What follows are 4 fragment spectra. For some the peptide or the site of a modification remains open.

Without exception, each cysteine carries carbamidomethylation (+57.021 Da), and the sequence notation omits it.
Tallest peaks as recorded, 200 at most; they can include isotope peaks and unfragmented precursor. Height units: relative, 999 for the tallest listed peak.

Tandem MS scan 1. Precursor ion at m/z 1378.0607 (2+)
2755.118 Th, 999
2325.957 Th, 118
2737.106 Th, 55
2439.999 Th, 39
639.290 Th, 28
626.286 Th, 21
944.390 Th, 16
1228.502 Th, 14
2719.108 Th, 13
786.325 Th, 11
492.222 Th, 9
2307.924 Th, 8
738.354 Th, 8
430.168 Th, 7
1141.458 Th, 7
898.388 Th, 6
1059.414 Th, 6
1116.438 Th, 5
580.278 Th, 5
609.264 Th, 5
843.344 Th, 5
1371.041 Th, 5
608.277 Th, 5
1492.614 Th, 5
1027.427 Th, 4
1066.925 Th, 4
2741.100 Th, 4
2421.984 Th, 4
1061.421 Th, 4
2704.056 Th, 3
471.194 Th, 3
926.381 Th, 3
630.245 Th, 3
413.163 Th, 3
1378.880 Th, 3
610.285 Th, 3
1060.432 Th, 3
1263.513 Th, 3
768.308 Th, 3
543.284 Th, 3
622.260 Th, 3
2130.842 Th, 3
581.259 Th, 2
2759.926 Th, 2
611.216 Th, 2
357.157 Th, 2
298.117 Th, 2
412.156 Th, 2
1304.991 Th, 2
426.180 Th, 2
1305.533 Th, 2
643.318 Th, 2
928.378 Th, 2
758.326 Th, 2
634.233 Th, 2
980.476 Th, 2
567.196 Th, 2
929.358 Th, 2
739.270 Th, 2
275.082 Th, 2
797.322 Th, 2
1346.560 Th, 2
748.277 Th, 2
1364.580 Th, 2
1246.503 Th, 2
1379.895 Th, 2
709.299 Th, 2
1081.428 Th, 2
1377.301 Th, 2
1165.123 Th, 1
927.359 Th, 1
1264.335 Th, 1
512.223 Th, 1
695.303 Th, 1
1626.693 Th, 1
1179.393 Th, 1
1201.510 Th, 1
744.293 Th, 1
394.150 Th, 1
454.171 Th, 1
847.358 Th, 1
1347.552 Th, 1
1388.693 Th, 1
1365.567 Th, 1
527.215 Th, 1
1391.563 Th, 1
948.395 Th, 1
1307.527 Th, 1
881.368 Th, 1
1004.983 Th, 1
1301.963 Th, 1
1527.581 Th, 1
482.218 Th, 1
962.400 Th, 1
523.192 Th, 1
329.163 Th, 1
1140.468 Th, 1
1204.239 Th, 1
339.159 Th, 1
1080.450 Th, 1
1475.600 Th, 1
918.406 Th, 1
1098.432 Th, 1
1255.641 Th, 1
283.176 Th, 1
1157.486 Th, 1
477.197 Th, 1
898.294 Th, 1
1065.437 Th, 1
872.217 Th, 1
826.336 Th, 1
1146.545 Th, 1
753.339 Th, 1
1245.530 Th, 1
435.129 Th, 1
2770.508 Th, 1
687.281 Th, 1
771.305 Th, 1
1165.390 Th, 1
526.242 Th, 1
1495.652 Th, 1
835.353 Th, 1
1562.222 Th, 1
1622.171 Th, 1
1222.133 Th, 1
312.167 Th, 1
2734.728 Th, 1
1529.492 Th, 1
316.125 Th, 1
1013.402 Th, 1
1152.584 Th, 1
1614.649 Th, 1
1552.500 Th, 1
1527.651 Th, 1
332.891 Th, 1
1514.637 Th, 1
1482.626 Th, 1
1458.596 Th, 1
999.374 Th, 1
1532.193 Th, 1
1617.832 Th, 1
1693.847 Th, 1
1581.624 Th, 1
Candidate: EWNPVCGTN[+0.9840]GFTYSNECVFCNAK (likely)
Measured neutral mass: 2754.107 Da
Fragment assignments: 2755.118 is prec, 2325.957 is y20, 2439.999 is y21, 639.290 is y5, 626.286 is b5, 944.390 is b8, 1228.502 is y10, 786.325 is b6, 492.222 is y4, 2307.924 is y20-H2O, 738.354 is y6, 430.168 is b3, 1141.458 is y9, 898.388 is y7, 1059.414 is b9, 1116.438 is b10, 609.264 is b5-NH3, 843.344 is b7, 608.277 is b5-H2O, 1492.614 is y12, 1027.427 is y8, 2421.984 is y21-H2O, 926.381 is b8-H2O, 1263.513 is b11, 768.308 is b6-H2O, 622.260 is y5-NH3, 298.117 is b2-H2O, 412.156 is b3-H2O, 758.326 is a6, 1346.560 is b12-H2O, 927.359 is b8-NH3, 1347.552 is b12-H2O isotope, 527.215 is b4, 1391.563 is y11, 948.395 is y16-NH3++, 881.368 is y7-NH3, 1475.600 is y12-NH3, 1098.432 is b10-H2O, 687.281 is y11-H2O++, 316.125 is b2, 1614.649 is b14

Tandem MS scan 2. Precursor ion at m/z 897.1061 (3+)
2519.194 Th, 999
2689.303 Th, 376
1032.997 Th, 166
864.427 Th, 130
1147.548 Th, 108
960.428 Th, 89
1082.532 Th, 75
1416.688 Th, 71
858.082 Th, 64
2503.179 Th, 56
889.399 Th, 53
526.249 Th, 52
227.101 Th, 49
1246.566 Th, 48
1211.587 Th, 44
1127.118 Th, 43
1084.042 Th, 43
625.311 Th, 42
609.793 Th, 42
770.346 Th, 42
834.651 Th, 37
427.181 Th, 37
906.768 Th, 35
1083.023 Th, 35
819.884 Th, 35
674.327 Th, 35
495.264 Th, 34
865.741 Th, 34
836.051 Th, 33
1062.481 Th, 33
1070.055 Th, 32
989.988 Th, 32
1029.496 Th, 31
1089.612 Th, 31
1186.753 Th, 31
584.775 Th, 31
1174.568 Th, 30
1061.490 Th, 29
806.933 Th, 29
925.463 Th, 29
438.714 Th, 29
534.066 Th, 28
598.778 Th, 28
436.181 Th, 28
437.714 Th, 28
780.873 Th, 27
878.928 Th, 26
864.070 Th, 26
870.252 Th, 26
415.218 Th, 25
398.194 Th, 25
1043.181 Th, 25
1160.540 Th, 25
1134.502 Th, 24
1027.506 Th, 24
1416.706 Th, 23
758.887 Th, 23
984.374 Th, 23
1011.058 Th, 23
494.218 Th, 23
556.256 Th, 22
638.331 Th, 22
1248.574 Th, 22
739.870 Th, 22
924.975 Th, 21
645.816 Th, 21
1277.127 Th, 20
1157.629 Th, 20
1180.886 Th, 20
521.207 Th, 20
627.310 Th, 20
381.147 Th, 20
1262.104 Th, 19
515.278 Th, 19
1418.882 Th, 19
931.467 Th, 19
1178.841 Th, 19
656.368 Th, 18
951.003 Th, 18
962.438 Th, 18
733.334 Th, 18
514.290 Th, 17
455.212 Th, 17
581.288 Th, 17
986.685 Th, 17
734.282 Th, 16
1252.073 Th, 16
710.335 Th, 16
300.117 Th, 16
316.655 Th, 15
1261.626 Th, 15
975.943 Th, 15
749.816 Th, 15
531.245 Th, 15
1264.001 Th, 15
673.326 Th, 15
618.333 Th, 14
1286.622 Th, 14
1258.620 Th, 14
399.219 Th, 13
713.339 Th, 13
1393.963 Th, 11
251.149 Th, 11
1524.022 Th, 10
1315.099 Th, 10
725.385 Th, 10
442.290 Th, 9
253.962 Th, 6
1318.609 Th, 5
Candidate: VAPEEVSEVIFGHVLTAGCGQNPTR and a sodium ion in place of a proton (+21.982 Da), position not fixed by the fragments (toss-up)
Measured neutral mass: 2688.296 Da
Fragment assignments: 2519.194 is y23, 2689.303 is prec, 1032.997 is y19++, 864.427 is y16++, 960.428 is y9, 1082.532 is y20++, 1416.688 is b13, 889.399 is y8, 526.249 is b5, 227.101 is int(PE), 1211.587 is y22++, 625.311 is b6, 427.181 is int(APEE), 1174.568 is y11, 1061.490 is y10, 962.438 is b9, 455.212 is int(PEEV), 1261.626 is b12-H2O, 531.245 is y10++, 1286.622 is y24-H2O++

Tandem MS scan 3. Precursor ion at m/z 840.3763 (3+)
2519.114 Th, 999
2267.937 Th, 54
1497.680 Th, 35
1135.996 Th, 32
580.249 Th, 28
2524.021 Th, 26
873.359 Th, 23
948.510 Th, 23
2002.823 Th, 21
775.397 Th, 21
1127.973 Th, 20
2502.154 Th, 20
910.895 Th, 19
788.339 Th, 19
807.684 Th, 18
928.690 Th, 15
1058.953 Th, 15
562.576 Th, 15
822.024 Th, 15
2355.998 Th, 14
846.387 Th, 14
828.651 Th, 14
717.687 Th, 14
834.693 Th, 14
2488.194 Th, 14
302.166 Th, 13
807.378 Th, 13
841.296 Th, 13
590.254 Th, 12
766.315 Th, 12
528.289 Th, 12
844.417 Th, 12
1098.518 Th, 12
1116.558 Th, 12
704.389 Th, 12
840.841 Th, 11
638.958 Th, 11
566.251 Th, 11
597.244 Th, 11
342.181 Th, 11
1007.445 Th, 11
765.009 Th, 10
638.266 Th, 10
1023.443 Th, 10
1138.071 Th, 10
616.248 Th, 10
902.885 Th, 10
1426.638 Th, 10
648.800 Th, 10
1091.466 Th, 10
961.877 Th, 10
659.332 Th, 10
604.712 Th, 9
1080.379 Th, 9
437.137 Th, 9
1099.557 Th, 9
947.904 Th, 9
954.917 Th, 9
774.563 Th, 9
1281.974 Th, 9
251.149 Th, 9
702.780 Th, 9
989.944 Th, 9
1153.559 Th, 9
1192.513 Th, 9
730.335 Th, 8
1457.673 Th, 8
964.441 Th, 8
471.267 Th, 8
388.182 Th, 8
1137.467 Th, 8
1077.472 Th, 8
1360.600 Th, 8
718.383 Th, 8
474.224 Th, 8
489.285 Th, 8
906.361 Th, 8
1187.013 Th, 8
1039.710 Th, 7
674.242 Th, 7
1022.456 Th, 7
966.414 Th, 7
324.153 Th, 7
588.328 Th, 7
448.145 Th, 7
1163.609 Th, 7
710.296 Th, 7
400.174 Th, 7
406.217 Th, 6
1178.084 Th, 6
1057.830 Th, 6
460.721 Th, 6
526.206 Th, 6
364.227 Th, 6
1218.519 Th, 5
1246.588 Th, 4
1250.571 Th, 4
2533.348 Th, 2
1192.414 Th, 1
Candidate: HIDCAYVYHN[+0.9840]ENEVGEAIQEK (likely); alternatively HIDCAYVYHNEN[+0.9840]EVGEAIQEK (long shot)
Measured neutral mass: 2518.107 Da
Fragment assignments (top candidate): 2519.114 is prec, 1497.680 is y13, 580.249 is b9++, 873.359 is b14++, 2002.823 is b17, 2355.998 is b20-NH3, 834.693 is prec-NH3+++, 1116.558 is y10, 597.244 is b5, 251.149 is b2, 1077.472 is y18++, 1360.600 is y12, 1187.013 is b20++, 1022.456 is b8, 966.414 is b16++, 588.328 is y5, 526.206 is b4

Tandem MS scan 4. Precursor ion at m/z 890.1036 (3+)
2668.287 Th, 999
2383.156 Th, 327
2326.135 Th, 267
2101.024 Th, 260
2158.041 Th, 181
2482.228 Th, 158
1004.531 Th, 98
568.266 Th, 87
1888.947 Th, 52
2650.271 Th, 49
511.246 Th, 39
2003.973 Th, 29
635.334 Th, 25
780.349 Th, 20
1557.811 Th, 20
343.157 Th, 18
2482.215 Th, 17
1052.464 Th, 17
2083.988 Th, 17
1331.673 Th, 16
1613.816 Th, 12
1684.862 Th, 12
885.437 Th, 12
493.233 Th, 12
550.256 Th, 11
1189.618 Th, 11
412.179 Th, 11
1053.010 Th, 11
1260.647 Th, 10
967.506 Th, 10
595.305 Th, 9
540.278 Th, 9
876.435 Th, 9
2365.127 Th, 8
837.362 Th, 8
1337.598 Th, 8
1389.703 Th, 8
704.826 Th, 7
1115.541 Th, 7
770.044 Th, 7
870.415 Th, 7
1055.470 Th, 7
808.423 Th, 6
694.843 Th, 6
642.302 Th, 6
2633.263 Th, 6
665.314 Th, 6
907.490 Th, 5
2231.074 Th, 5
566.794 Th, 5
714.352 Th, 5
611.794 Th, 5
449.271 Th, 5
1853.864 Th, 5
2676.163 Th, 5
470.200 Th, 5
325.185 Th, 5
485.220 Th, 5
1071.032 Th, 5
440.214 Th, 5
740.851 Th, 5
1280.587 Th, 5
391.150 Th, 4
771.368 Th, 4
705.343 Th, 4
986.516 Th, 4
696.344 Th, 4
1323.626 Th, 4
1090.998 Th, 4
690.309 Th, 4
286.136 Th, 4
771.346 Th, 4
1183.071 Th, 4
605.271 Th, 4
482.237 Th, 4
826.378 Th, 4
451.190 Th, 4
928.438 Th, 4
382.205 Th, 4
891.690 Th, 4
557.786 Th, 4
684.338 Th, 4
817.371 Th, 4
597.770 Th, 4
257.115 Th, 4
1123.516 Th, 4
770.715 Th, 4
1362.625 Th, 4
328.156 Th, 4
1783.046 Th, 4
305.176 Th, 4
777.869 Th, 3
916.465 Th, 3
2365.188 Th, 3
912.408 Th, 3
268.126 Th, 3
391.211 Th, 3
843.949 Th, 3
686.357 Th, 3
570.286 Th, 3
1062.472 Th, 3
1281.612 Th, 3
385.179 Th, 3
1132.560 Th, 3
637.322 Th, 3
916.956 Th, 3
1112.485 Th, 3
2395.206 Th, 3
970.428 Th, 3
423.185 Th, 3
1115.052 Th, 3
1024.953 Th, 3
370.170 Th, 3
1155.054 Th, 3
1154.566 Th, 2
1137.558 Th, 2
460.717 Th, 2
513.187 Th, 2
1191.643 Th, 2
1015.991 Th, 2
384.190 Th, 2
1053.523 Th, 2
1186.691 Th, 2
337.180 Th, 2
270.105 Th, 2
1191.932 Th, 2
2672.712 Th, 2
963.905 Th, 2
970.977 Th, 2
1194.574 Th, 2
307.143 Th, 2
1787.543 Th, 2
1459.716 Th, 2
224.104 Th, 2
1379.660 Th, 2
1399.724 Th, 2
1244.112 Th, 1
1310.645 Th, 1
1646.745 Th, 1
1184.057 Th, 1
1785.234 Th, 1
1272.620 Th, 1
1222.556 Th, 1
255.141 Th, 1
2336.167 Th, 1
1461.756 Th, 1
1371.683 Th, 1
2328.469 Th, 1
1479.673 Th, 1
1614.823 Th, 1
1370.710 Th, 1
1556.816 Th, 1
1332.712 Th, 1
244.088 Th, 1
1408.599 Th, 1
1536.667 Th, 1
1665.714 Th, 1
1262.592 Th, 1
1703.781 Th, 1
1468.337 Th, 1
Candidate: M[+15.9949]HWGLCPRGPGAAAVAAAGSFWGPAR as its M+1 isotope (toss-up); alternatively MHWGLCPRGP[+15.9949]GAAAVAAAGSFWGPAR as its M+1 isotope (long shot)
Measured neutral mass: 2667.289 Da (M+1 peak)
Fragment assignments (top candidate): 2383.156 is y24, 1557.811 is y17 isotope, 1331.673 is y14, 1613.816 is y18, 1189.618 is y12, 1260.647 is y13, 595.305 is y12++, 1183.071 is y24-H2O++, 2365.188 is y24-H2O, 1459.716 is y16, 1614.823 is y18 isotope, 1556.816 is y17

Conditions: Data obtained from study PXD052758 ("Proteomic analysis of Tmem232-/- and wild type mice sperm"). Material from Mus musculus was analysed. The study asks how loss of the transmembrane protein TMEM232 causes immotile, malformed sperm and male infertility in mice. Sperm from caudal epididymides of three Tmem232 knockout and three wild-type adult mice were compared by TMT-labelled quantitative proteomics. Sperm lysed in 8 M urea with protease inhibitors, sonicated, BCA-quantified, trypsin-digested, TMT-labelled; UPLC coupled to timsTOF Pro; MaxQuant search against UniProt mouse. Proteins were proteolysed with trypsin. The mass spectrometer was timsTOF Pro. These are deconvoluted peaks, so an ion of higher charge, the precursor included, can appear at its 1+ m/z.